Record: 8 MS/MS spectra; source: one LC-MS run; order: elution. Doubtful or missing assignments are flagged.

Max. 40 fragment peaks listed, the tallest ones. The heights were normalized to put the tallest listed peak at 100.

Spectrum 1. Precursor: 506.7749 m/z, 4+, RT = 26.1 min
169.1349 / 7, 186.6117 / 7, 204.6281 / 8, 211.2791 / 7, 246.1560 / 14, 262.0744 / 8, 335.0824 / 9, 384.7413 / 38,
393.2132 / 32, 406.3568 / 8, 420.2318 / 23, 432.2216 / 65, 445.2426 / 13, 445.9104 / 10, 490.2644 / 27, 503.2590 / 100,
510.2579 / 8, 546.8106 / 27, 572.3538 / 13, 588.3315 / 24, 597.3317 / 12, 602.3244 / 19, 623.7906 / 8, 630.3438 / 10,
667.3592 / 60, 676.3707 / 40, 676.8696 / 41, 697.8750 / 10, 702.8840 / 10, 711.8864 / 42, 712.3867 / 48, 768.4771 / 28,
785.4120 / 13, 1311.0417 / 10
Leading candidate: HLAAHHQLALTTGAVAGEAR - 90%
Chemical formula: C87H142N30O26; Share of listed intensity explained: 66%; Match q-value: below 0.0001; Taxon: Ferrimicrobium acidiphilum
Fragment assignments: y5 at 503.26; y4 at 432.22; b13-H2O^2 at 667.36; y8-H2O at 712.39; b14^2 at 711.89; b13^2 M+1 at 676.87; b13^2 at 676.37; b9^2 at 490.26; b10^2 at 546.81; b11-H2O^2 at 588.33; y6 at 602.32; y2 at 246.16; b11^2 at 597.33; b14-H2O^2 at 702.88

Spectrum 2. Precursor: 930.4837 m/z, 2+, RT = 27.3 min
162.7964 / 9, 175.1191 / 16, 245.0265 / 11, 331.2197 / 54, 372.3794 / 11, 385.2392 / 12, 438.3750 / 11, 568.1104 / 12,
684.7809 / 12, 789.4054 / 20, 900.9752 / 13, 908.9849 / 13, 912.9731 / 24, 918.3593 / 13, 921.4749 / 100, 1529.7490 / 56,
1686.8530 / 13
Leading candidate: GITIAISHVEYETDRR - 60%; alternatively anything else - 40%
Fragment assignments: precursor-H2O^2 at 921.47; b14 at 1529.75; y2 at 331.22; y1 at 175.12; b4 at 385.24

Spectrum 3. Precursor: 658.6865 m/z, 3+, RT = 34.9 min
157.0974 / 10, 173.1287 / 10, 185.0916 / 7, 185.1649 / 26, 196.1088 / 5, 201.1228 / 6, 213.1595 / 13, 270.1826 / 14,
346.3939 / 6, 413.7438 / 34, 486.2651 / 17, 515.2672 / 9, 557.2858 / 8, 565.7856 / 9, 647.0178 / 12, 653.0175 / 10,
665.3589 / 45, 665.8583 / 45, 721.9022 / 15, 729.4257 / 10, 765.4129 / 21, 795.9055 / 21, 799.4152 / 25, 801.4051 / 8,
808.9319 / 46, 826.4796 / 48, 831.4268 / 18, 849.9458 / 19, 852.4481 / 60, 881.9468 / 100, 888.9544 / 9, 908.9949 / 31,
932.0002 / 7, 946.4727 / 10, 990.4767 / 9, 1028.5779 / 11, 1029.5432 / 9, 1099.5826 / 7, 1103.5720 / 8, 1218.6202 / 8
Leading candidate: VLHTSNFFTTPAGLQAAAK - 90%
Chemical formula: C90H140N24O26; Share of listed intensity explained: 27%; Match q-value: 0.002; Taxon: Ferrimicrobium acidiphilum
Fragment assignments: y9 at 826.48; y9^2 at 413.74; a2 at 185.16; b7 at 799.42; b2 at 213.16; y11 at 1028.58; precursor-NH3^3 at 653.02; b8 at 946.47; y8 at 729.43; b9-H2O^2 at 515.27; b10-H2O^2 at 565.79; y2-NH3 at 201.12

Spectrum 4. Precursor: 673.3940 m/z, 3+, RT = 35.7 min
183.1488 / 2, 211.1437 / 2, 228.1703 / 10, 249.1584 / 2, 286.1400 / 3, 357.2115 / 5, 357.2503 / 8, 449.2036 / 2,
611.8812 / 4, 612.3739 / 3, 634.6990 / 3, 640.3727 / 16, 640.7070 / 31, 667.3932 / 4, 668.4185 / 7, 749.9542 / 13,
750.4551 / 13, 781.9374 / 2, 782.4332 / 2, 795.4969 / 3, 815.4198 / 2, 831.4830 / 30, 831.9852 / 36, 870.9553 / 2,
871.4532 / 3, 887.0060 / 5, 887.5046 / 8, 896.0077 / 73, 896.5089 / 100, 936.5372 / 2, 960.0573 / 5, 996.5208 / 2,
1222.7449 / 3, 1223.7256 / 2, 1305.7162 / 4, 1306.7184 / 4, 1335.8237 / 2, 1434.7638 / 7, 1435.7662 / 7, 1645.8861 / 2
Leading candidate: VKEYYLSLARPLVEPLK - 99%
Chemical formula: C96H156N22O25; Share of listed intensity explained: 87%; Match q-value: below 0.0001; Taxon: Ferrimicrobium acidiphilum
Fragment assignments: y15^2 M+1 at 896.51; y15^2 at 896.01; b14^2 M+1 at 831.99; y16^3 M+1 at 640.71; b14^2 at 831.48; y16^3 at 640.37; y13^2 M+1 at 750.46; y13^2 at 749.95; b2 at 228.17; y3 at 357.25; y15-NH3^2 at 887.50; y12^2 at 668.42; b3 at 357.21; y16^2 at 960.06; y15-H2O^2 at 887.01; precursor-H2O^3 at 667.39; y11^2 at 611.88; y7 at 795.50; y11 at 1222.74; b16^2 at 936.54; b2-NH3 at 211.14; y12 at 1335.82

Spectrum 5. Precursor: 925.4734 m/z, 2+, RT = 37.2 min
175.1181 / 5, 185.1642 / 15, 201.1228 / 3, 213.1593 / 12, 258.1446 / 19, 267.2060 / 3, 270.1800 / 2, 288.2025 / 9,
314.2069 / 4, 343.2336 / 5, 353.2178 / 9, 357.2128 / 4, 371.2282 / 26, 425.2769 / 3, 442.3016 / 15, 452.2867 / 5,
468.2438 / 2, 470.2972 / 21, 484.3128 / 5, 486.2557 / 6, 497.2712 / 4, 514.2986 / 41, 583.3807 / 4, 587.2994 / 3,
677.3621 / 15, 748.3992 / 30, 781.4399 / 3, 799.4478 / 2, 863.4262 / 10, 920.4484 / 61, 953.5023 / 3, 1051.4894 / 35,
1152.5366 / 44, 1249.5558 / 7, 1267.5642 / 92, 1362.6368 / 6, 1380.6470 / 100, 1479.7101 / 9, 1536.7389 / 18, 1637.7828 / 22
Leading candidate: LVTGVIDTMGDAYPELR - 99%
Chemical formula: C81H132N20O27S; Share of listed intensity explained: 96%; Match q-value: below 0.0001; Taxon: Ferrimicrobium acidiphilum
Fragment assignments: y12 at 1380.65; y11 at 1267.56; y8 at 920.45; y10 at 1152.54; y4 at 514.30; y9 at 1051.49; y6 at 748.40; b4 at 371.23; y15 at 1637.78; b5 at 470.30; internal-VTG at 258.14; y14 at 1536.74; y5 at 677.36; a2 at 185.16; a5 at 442.30; b2 at 213.16; y7 at 863.43; b4-H2O at 353.22; y13 at 1479.71; y2 at 288.20; y11-H2O at 1249.56; y12-H2O at 1362.64; a4 at 343.23; b5-H2O at 452.29; y1 at 175.12; b6 at 583.38; internal-VTGV at 357.21; b3 at 314.21; y4-NH3 at 497.27; b8-H2O at 781.44; internal-VT at 201.12; internal-GVI at 270.18

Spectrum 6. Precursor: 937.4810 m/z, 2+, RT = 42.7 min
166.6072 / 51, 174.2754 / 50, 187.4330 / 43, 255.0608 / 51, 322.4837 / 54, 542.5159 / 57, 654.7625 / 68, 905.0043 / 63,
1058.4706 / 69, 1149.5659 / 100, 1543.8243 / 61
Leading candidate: DQSPLALFYNTAMFKK - 60%; alternatively anything else - 40%
Fragment assignments: b10 at 1149.57; y13 at 1543.82

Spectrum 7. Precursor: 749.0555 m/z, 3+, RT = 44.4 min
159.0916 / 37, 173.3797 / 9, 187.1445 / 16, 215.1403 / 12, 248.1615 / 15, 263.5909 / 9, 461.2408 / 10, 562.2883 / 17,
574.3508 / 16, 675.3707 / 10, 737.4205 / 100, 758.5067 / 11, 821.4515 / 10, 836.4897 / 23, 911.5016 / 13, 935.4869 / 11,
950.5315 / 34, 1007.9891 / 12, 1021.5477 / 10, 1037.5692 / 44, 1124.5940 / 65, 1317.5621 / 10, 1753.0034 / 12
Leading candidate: ITYTTIQNWSSNVYNLVTK - 99%
Chemical formula: C102H157N25O32; Share of listed intensity explained: 83%; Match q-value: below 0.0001; Taxon: Ferrimicrobium acidiphilum
Fragment assignments: y6 at 737.42; y10 at 1124.59; y9 at 1037.57; immonium W at 159.09; y8 at 950.53; y7 at 836.49; b5-H2O at 562.29; y5 at 574.35; a2 at 187.14; y2 at 248.16; b2 at 215.14; b8 at 935.49; b7 at 821.45; b6-H2O at 675.37; b4-H2O at 461.24

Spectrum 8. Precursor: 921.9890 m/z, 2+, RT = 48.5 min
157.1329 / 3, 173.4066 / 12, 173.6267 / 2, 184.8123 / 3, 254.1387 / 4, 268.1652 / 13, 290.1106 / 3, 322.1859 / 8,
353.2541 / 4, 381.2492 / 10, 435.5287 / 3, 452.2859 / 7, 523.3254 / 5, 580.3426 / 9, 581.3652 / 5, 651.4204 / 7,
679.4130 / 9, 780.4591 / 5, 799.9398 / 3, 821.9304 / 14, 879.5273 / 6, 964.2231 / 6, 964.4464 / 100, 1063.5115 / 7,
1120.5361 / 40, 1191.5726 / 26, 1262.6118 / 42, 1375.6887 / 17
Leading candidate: VTPGLIAAGVPGAGASSDFR - 90%
Chemical formula: C81H131N23O26; Share of listed intensity explained: 82%; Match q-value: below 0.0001; Taxon: Ferrimicrobium acidiphilum
Fragment assignments: y10 at 964.45; y14 at 1262.61; y12 at 1120.54; y13 at 1191.57; y15 at 1375.69; y18^2 at 821.93; internal-PGL at 268.17; internal-PGLI at 381.25; y2 at 322.19; y11 at 1063.51; internal-PGLIA at 452.29; b10 at 879.53; internal-PGLIAA at 523.33; b6 at 581.37; b9 at 780.46

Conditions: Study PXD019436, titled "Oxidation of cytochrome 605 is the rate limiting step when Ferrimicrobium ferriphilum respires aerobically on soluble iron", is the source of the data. Origin (species): Ferrimicrobium acidiphilum DSM 19497. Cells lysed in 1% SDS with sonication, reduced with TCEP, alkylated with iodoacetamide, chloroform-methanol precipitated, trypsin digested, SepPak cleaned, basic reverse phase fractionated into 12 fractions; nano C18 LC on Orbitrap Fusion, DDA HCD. Sample details: strain: DSM 19497; material: cells. Enzymatic digestion was performed using trypsin. The peptide ions were fragmented by HCD; the mass spectrometer was Orbitrap Fusion.